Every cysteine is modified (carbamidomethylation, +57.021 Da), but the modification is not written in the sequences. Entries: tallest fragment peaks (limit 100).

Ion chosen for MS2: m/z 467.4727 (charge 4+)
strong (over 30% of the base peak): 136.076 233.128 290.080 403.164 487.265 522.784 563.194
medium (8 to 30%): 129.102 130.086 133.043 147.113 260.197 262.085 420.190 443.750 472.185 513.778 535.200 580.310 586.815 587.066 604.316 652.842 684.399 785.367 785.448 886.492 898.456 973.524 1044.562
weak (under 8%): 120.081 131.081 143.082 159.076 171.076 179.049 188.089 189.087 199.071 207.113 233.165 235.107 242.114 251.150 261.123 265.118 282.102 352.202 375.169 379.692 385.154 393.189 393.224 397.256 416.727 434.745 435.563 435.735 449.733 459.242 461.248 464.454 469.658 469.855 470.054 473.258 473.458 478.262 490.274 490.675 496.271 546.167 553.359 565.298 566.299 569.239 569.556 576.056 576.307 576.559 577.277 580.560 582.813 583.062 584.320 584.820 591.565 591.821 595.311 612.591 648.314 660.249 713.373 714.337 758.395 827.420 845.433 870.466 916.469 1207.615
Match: CELCPYASTTMRHLK (99%)
Molecular formula: C78H127N23O24S3
Precursor error: +1.6 ppm
Intensity explained: 69%
From protein: Transcriptional repressor CTCFL-like (LOC113503682, A0A7E5WLA4)
Position in protein: 413-427
Observed mass: 1865.862 Da
Annotation:
| m/z | ion |
|---|---|
| 147.113 | y1 |
| 260.197 | y2 |
| 397.256 | y3 |
| 553.359 | y4 |
| 684.399 | y5 |
| 785.448 | y6 |
| 393.224 | y6 2+ |
| 886.492 | y7 |
| 443.750 | y7 2+ |
| 973.524 | y8 |
| 487.265 | y8 2+ |
| 1044.562 | y9 |
| 522.784 | y9 2+ |
| 1207.615 | y10 |
| 604.316 | y10 2+ |
| 652.842 | y11 2+ |
| 435.563 | y11 3+ |
| 290.080 | b2 |
| 403.164 | b3 |
| 563.194 | b4 |
| 660.249 | b5 |
| 129.102 | y1-H2O |
| 130.086 | y1-NH3 |
| 434.745 | y7-H2O 2+ |
| 478.262 | y8-H2O 2+ |
| 513.778 | y9-H2O 2+ |
| 595.311 | y10-H2O 2+ |
| 385.154 | b3-H2O |
| 133.043 | a1 |
| 262.085 | a2 |
| 375.169 | a3 |
| 535.200 | a4 |
| 131.081 | int. AS-CO |
| 159.076 | int. AS |
| 171.076 | int. ST-H2O |
| 189.087 | int. ST |
| 207.113 | int. YA-CO |
| 233.128 | int. PY-CO |
| 235.107 | int. YA |
| 251.150 | int. HL |
| 261.123 | int. PY |
| 136.076 | Imm-Y |

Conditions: The biological material was derived from Trichoplusia ni. Sample details: strain: High Five cells; material: purified recombinant human UBR4/KCMF1/CALM1 complex with copurified insect proteins; extract: HisTrap affinity and size-exclusion purification. The proteins were cleaved with trypsin. Instrument and fragmentation method: Orbitrap Exploris 480, HCD.